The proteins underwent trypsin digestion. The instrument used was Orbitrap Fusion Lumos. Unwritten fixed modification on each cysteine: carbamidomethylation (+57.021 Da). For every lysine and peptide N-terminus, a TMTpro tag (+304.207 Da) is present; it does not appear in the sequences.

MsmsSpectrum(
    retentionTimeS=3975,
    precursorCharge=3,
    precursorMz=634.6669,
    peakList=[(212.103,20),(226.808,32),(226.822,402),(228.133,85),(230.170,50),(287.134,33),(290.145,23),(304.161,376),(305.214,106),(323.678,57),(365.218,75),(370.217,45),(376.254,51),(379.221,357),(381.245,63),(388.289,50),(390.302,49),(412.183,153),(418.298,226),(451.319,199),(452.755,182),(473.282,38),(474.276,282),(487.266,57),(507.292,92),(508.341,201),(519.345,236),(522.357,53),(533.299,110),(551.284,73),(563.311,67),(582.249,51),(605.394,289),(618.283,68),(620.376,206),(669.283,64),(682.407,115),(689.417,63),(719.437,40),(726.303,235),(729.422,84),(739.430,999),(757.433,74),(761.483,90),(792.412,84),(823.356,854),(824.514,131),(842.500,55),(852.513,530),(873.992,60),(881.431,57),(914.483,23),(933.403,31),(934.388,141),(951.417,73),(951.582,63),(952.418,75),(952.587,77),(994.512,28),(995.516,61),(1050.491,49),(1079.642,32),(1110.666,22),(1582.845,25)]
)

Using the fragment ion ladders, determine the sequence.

For precursor m/z 634.6669 and charge 3+: neutral mass 1900.979 Da.

y series, C-terminal residue first, counted from water plus a proton (19.018):
y2 304.161: +285.143 = possibly E + R, or V + W
y4 582.249: +278.088 = possibly D + Y, or M + M(+15.99)
y5 669.283: +87.034 = S
y6 726.303: +57.020 = G
y7 823.356: +97.053 = P
y8 951.417: +128.061 = Q
y9 1050.491: +99.074 = V
Delta (MH+ - last y): 851.50 = an open gap

Beginning at a proton (1.007), read the b ions from the N-terminus:
b1 418.298: +417.291 = L/I with the terminal +304.21
b2 519.345: +101.047 = T
b3 682.407: +163.062 = Y
b4 739.430: +57.023 = G
b5 852.513: +113.083 = L/I
b6 951.582: +99.069 = V
b7 1079.642: +128.060 = Q

Combined: LTYGLVQPGS<278.088><285.143>. These steps give only the mass of each gap. Read L as L or I.

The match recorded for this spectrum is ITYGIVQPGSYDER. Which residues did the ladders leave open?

The gap of 278.088 is YD, calculated 278.090.
The gap of 285.143 is ER, calculated 285.144.
Calculated mass 1900.986 Da; observed 1900.979 Da.

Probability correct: 99%
Peak identities: y2 at 304.161, y4 at 582.249, y5 at 669.283, y6 at 726.303, y7 at 823.356, y7++ at 412.183, y8 at 951.417, y9 at 1050.491, b1 at 418.298, b2 at 519.345, b3 at 682.407, b4 at 739.430, b5 at 852.513, b6 at 951.582, b7 at 1079.642, y2-NH3 at 287.134, y8-H2O at 933.403, y8-NH3 at 934.388, a1 at 390.302, a5 at 824.514, internal VQ at 228.133, whole tag at 305.214, y8 isotope at 952.418